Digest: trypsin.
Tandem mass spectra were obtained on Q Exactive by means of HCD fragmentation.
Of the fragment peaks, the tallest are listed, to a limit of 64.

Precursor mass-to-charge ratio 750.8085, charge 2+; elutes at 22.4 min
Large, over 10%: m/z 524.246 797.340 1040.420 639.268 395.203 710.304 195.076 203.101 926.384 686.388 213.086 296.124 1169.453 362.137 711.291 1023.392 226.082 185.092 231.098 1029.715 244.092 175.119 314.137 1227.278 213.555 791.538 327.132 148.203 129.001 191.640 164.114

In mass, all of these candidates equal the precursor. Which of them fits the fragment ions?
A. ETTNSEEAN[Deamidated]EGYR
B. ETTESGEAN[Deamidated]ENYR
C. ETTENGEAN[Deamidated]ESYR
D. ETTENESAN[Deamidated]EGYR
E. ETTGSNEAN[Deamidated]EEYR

ETTENESAN[Deamidated]EGYR, labeled D.

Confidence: 0.99
Peak assignments:
* 175.119 = y1
* 395.203 = y3
* 524.246 = y4
* 639.268 = y5
* 710.304 = y6
* 797.340 = y7
* 926.384 = y8
* 1040.420 = y9
* 1169.453 = y10
* 231.098 = b2
* 1023.392 = y9-NH3
* 213.086 = b2-H2O
* 314.137 = b3-H2O
* 203.101 = a2
* 226.082 = internal EN-H2O
* 244.092 = internal EN